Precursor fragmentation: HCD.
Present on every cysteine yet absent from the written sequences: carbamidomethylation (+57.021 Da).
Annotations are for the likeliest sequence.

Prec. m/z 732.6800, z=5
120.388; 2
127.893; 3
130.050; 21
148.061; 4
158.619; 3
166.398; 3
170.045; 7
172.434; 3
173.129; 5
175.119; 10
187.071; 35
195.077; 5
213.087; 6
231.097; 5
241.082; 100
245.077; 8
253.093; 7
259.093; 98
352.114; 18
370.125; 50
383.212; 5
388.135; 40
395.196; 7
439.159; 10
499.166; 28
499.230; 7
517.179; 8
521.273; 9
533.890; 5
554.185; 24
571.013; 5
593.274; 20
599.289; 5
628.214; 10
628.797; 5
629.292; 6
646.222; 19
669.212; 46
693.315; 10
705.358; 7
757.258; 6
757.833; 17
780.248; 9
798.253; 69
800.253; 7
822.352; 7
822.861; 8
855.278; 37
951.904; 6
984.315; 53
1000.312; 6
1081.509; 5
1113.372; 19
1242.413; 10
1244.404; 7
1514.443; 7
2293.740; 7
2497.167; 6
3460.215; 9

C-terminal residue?
Arginine, R.

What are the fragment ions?
y1 at 175.119, y3 at 383.212, y6 at 705.358, y8++ at 499.230, y10++ at 593.274, y11++ at 628.797, y12++ at 693.315, y13++ at 757.833, y14++ at 822.352, b2 at 253.093, b4 at 439.159, b5 at 554.185, b6 at 669.212, b7 at 798.253, b8 at 855.278, b9 at 984.315, b10 at 1113.372, b11 at 1242.413, b7-H2O at 780.248, internal-EEE-H2O at 370.125, internal-EEE at 388.135, internal-EEEE at 517.179, y14++ isotope at 822.861

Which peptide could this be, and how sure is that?
HDGEDDEGEEEEEEEEEEEEASTEYGHQAHR
Certainty: almost certain
Could also be: none in contention

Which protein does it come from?
Sarcoplasmic reticulum histidine-rich calcium-binding protein (HRC, P23327), residues 185 to 215.

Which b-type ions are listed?
b2, b4, b5, b6, b7, b8, b9, b10 and b11.

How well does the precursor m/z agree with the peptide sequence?
Calc. m/z 732.6770, error +4.2 ppm.